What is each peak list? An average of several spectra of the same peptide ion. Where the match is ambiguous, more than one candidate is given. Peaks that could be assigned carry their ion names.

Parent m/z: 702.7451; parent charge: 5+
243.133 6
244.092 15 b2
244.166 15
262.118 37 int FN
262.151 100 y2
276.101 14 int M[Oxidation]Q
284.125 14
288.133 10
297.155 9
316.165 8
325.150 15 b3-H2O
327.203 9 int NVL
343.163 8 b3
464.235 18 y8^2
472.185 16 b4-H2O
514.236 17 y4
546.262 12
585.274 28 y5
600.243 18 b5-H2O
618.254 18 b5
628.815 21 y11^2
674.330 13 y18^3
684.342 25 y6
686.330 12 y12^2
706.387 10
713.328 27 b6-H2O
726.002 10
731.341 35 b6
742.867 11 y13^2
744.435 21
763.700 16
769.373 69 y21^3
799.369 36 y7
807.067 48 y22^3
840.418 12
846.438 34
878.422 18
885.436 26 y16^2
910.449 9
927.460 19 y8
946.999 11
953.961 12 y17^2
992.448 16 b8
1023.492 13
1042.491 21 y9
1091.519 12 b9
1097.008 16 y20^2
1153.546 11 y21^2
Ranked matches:
1. ENVM[Oxidation]QLFNVLLGDNHGLDIDTLDKDVAHDSR 99%
Formula: C149H237N43O53S | Calculated monoisotopic mass: 3508.6893 Da | Intensity explained: 77% | Backbone bonds with an ion: 21 of 30 | Protein match: Glycine dehydrogenase (decarboxylating) (gcvP, P33195) | Residues whose order the peaks leave open: E1-N2, M4-Q5, F7-N8, G12-D13, G16-D18, T21-L22, H28-D29, S30-R31

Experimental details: In terms of species, the sample is from Escherichia coli. Fragmentation technique: HCD.